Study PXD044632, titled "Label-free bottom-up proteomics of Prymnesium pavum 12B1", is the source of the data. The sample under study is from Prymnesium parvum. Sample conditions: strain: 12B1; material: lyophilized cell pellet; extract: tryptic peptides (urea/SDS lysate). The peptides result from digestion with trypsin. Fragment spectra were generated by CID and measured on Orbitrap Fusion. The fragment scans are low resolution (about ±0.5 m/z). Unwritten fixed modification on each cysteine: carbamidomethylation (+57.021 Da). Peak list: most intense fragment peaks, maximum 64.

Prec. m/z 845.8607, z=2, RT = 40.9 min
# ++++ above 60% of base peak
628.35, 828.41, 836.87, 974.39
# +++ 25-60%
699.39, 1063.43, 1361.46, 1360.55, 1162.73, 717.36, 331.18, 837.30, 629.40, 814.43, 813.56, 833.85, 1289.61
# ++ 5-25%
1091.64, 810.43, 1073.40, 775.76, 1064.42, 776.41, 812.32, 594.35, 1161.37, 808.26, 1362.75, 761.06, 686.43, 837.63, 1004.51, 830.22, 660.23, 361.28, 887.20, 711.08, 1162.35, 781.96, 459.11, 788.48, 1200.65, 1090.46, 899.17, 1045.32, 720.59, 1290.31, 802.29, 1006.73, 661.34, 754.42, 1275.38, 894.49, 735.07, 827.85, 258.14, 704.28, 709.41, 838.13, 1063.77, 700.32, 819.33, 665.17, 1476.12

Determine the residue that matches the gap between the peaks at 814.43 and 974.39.
For a gap of 159.96, the match is cysteine (C) with carbamidomethylation, with residue mass 160.03.

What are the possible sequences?
DAAADSSVCDAPEAPSK
Conf.: confident, 99%

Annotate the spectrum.
331.18: y(3)
628.35: y(6)
699.39: y(7)
814.43: y(8)
974.39: y(9)
1073.40: y(10)
1362.75: y(13)
788.48: y(16)++
258.14: b(3)
717.36: b(8)
1063.43: b(11)
1289.61: b(13)
1360.55: b(14)
1045.32: b(11)-H2O
836.87: precursor-H2O++
629.40: y(6) M+1
700.32: y(7) M+1
1361.46: b(14) M+1

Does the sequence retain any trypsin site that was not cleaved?
No missed cleavages.

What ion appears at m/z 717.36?
The peak at m/z 717.36 is assigned to b(8), which represents the first 8 residues (DAAADSSV), charge 1+.

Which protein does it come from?
Uncharacterized protein (AB1Y20_012465, A0AB34IHY6), residues 118 to 134.